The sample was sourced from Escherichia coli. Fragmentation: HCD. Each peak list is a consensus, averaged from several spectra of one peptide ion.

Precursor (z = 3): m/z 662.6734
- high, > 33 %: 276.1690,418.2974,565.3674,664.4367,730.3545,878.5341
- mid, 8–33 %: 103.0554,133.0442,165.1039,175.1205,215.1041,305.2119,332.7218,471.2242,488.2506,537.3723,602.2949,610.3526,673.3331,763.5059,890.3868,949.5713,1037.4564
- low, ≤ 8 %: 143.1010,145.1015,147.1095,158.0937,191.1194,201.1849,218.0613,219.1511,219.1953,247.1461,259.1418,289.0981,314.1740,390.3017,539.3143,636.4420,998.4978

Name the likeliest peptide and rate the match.
(+304.21)-LFVVDAFC(+57.02)GANPDTR
Reliability: firm, 99%

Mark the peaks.
| m/z | ion |
|---|---|
| 133.0442 | C(cam) immonium |
| 158.0937 | y1-NH3 |
| 175.1205 | y1 |
| 215.1041 | int(VD) |
| 218.0613 | int(C(+57.02)G) |
| 219.1511 | int(FV-CO) |
| 247.1461 | int(FV) |
| 259.1418 | y2-NH3 |
| 276.1690 | y2 |
| 289.0981 | int(C(+57.02)GA) |
| 305.2119 | whole tag |
| 314.1740 | int(VVD) |
| 390.3017 | a1 |
| 418.2974 | b1 |
| 471.2242 | y4-NH3 |
| 488.2506 | y4 |
| 537.3723 | a2 |
| 565.3674 | b2 |
| 602.2949 | y5 |
| 636.4420 | a3 |
| 664.4367 | b3 |
| 673.3331 | y6 |
| 730.3545 | y7 |
| 763.5059 | b4 |
| 878.5341 | b5 |
| 890.3868 | y8 |
| 949.5713 | b6 |
| 1037.4564 | y9 |

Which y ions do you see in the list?
y1, y2, y4, y5, y6, y7, y8 and y9.